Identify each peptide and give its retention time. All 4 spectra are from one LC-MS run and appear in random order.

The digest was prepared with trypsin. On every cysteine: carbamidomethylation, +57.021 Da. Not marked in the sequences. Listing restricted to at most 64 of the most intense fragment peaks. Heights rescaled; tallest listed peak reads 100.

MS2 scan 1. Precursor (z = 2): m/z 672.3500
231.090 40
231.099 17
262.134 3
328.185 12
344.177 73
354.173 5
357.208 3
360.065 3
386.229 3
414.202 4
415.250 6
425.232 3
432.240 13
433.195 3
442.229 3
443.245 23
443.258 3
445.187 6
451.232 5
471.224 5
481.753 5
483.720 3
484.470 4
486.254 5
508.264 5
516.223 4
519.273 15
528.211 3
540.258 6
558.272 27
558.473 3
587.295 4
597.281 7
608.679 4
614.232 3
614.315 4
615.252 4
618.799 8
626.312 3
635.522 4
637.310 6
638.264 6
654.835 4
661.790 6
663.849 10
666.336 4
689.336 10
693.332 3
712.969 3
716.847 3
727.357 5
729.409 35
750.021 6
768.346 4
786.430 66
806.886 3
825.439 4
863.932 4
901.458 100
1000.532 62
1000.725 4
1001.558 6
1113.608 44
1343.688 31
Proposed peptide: TEIVDGPISGEVK, probability 0.99
Peak assignments: b2 231.10 | int(IVD) 328.19 | b3 344.18 | y3-H2O 357.21 | a4 415.25 | b4-H2O 425.23 | y4 432.24 | y9-H2O++ 442.23 | b4 443.25 | y9++ 451.23 | y5 519.27 | b5-H2O 540.26 | b5 558.27 | b6-H2O 597.28 | precursor-NH3++ 663.85 | y7 729.41 | y8 786.43 | b8 825.44 | y9 901.46 | y10 1000.53 | y11 1113.61 | precursor 1343.69
tR = 34.0 min

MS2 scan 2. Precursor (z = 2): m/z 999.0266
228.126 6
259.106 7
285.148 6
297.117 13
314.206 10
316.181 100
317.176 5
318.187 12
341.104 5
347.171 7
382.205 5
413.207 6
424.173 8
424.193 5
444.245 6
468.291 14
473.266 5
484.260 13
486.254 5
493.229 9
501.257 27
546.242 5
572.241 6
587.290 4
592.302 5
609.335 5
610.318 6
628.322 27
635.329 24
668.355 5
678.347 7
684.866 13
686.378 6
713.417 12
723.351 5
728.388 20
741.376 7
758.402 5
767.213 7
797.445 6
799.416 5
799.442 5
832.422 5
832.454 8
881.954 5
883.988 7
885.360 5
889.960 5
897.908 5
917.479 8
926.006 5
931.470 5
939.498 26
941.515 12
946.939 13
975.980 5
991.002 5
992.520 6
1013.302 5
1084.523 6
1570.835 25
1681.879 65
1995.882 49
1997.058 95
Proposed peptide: SILVGDKEVQEAVQGQPVT, probability 0.99
Peak assignments: b3 314.21 | y3 316.18 | int(GQPV) 382.21 | y4 444.25 | y5 501.26 | b12++ 635.33 | b13++ 684.87 | b7 713.42 | y7 728.39 | y8 799.44 | b16-H2O++ 832.42 | b17++ 889.96 | b18++ 939.50 | b9 941.52 | b16 1681.88
tR = 53.0 min

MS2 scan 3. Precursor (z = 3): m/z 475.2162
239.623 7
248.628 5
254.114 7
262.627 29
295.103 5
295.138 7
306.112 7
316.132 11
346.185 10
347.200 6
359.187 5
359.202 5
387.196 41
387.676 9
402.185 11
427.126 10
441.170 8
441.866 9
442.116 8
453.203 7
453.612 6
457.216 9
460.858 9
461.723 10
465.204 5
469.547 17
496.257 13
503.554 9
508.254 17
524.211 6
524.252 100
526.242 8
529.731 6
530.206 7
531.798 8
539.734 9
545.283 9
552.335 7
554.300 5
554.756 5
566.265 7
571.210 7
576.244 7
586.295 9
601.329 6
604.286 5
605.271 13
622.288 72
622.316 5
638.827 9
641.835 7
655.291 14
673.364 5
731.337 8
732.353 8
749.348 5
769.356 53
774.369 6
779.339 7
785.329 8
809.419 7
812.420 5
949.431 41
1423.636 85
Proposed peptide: RTEHMFFEGNR, probability 0.99
Peak assignments: b4-NH3++ 254.11 | b4++ 262.63 | y3 346.19 | a3 359.20 | b3 387.20 | y4-H2O 457.22 | precursor-NH3+++ 469.55 | a4 496.26 | b4 524.25 | b8++ 539.73 | y5 622.29 | b5 655.29 | y6 769.36 | b6-NH3 785.33 | b7 949.43 | precursor 1423.64
tR = 14.0 min

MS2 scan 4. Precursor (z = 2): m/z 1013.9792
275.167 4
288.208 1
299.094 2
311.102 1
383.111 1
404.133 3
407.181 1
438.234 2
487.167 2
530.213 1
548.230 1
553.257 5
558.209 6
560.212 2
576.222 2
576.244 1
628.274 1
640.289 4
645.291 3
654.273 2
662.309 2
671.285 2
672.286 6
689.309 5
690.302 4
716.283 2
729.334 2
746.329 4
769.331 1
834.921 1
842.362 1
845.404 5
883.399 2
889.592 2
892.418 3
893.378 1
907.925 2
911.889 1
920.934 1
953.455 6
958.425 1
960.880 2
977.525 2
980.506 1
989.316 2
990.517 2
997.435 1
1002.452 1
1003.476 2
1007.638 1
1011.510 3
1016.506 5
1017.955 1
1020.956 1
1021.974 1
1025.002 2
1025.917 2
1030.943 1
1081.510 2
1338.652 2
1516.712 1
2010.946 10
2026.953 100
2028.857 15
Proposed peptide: SNDSTALGVTQAIESDYAGK, probability 0.99
Peak assignments: y3 275.17 | b3-H2O 299.09 | b4 404.13 | y4 438.23 | b5-H2O 487.17 | a6 548.23 | y5 553.26 | b6-H2O 558.21 | b6 576.22 | y6 640.29 | b7-H2O 671.29 | b7-NH3 672.29 | b7 689.31 | b8 746.33 | y7 769.33 | b9 845.40 | y9 953.46 | y10 1081.51 | y13 1338.65 | precursor 2026.95
tR = 54.7 min